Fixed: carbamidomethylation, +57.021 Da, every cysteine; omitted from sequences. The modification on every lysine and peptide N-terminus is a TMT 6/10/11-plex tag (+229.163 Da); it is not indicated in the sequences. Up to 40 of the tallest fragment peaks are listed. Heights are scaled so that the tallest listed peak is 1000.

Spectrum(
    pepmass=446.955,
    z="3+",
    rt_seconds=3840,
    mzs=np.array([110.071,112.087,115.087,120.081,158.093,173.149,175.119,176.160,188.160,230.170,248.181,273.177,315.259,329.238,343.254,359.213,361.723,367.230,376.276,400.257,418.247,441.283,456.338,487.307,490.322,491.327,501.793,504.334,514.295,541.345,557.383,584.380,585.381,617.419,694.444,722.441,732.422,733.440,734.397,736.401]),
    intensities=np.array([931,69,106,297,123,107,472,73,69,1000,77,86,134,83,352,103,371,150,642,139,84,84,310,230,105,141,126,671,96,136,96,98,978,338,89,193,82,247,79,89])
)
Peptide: LIEHLQK - very strong
Calculated mass: 1337.8437 Da
Matched intensity: 66%
Taxon: Synechococcus elongatus
Residues whose order the peaks leave open: none
What each peak is:
ion	m/z
immonium H	110.071
tag ion	230.170
a1	315.259
b1	343.254
b4++	361.723
y1	376.276
precursor-NH3+++	441.283
b2	456.338
y2-NH3	487.307
y2	504.334
a3	557.383
b3	585.381
y3	617.419
a4	694.444
b4	722.441

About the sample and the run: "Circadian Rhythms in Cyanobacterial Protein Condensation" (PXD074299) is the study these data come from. The sample analysed here came from Synechococcus elongatus PCC 7942 = FACHB-805. Peptides were generated by digestion with trypsin. These are HCD spectra acquired on Orbitrap Fusion Lumos.